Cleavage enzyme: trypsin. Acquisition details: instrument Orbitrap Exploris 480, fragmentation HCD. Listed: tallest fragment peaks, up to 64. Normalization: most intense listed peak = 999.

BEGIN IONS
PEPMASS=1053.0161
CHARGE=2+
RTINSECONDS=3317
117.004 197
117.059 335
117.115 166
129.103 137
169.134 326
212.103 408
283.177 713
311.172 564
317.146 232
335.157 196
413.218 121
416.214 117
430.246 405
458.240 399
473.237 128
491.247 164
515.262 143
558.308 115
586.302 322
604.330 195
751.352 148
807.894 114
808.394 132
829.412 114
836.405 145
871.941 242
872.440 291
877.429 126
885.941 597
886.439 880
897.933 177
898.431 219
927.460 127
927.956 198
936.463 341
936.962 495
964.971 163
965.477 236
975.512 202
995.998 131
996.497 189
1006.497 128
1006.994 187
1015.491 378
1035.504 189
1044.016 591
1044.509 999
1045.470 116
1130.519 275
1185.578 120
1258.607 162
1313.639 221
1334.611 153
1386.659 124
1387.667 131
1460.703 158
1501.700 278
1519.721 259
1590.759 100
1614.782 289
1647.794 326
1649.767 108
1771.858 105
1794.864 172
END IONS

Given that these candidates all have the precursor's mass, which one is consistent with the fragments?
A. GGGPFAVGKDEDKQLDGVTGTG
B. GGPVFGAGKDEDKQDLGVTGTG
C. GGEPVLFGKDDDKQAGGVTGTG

B = GGPVFGAGKDEDKQDLGVTGTG. Ion matches (b and y): 18 for A, 29 for B and 10 for C.

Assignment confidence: confident
What each peak is: 335.157 -> y4 | 491.247 -> y6 | 604.330 -> y7 | 975.512 -> y10 | 1334.611 -> y13 | 1519.721 -> y15 | 1590.759 -> y16 | 1647.794 -> y17 | 1794.864 -> y18 | 897.933 -> y18++ | 995.998 -> y20++ | 212.103 -> b3 | 311.172 -> b4 | 458.240 -> b5 | 515.262 -> b6 | 586.302 -> b7 | 886.439 -> b10 | 1015.491 -> b11 | 1130.519 -> b12 | 1258.607 -> b13 | 1386.659 -> b14 | 1501.700 -> b15 | 751.352 -> b15++ | 1614.782 -> b16 | 807.894 -> b16++ | 836.405 -> b17++ | 885.941 -> b18++ | 936.463 -> b19++ | 964.971 -> b20++ | 317.146 -> y4-H2O | 416.214 -> y5-H2O | 473.237 -> y6-H2O | 829.412 -> y9-H2O | 877.429 -> b18-NH3++ | 927.460 -> b19-H2O++ | 927.956 -> b19-NH3++ | 1006.497 -> b21-H2O++ | 1006.994 -> b21-NH3++ | 283.177 -> a4 | 430.246 -> a5 | 558.308 -> a7 | 1044.016 -> precursor-H2O++ | 1044.509 -> precursor-NH3++ | 808.394 -> b16++ M+1 | 898.431 -> y18++ M+1 | 936.962 -> b19++ M+1 | 965.477 -> b20++ M+1 | 996.497 -> y20++ M+1 | 1387.667 -> b14 M+1